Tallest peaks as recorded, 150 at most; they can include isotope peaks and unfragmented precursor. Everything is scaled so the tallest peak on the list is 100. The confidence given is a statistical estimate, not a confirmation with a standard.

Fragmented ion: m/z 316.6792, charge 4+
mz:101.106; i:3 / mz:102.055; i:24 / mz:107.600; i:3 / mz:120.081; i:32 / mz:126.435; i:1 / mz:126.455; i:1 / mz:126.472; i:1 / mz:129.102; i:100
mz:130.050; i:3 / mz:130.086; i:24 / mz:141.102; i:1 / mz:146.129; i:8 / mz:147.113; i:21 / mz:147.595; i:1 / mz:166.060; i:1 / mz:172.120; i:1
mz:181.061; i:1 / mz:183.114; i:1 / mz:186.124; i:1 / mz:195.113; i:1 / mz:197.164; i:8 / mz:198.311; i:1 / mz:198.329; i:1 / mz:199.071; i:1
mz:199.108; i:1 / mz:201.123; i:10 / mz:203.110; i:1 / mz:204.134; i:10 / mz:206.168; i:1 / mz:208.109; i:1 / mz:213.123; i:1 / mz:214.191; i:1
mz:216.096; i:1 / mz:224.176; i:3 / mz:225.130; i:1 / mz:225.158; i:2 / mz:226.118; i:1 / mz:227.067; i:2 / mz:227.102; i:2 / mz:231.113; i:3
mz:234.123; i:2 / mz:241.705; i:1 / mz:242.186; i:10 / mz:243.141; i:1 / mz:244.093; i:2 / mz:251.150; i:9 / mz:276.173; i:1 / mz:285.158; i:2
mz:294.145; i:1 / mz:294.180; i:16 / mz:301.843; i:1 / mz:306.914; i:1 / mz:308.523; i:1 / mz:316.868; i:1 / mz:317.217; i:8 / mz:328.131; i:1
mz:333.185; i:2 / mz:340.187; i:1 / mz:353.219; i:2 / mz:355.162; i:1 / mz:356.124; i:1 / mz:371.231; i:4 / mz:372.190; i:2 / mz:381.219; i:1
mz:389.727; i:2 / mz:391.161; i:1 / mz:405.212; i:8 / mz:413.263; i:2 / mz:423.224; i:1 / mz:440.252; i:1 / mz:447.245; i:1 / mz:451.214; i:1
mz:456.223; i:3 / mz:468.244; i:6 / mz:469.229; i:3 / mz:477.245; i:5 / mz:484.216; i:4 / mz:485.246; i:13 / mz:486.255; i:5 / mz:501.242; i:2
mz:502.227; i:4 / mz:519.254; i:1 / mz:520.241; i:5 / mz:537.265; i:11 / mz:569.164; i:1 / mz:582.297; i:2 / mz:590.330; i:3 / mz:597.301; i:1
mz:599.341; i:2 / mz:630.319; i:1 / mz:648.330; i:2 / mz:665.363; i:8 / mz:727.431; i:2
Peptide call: KIEDLKNEFK
Posterior probability: 99%
Modified residues: none
Chemical formula: C57H94N14O18
Mass error: +0.5 ppm
From protein: Catalase (SMACR_04557, A0A8S8ZIV8)
Location: 53-62
Protein's organism: Sordaria macrospora
Neutral mass: 1262.688 Da
Peak labels:
  129.102 y1-H2O
  120.081 immonium F
  102.055 immonium E
  130.086 y1-NH3
  147.113 y1
  294.180 y2
  537.265 y4
  242.186 b2
  665.363 y5
  405.212 y3-H2O
  468.244 b4-H2O
  477.245 b8-NH3 2+
  486.255 int(EDLK)
  520.241 y4-NH3
  371.231 b3
  224.176 b2-H2O
  101.106 a1
  469.229 b4-NH3
  727.431 b6
  599.341 b5
  333.185 y5 2+
  244.093 int(NE)
  353.219 b3-H2O
  225.158 b2-NH3
  372.190 int(KNE)
  648.330 y5-NH3
  389.727 y6 2+
  519.254 y4-H2O
  423.224 y3
  214.191 a2
  276.173 y2-H2O
  447.245 y7 2+
  391.161 int(NEF)
  381.219 y6-NH3 2+
  203.110 y3-H2O 2+
  216.096 int(NE-CO)
  147.595 y2 2+

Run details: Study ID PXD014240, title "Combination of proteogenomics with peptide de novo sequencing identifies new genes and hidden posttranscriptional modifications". Organism of origin: Sordaria macrospora. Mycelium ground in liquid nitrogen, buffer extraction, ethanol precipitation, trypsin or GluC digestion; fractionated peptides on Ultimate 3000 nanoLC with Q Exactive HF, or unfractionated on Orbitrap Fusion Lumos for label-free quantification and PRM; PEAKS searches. Sample conditions: strain: R19027 (wild type); genotype: wild type; genome: PRJNA391581; material: mycelium; time: 7 days; medium: BMM liquid medium; method: trypsin digestion, pH 8. The sample was digested using trypsin.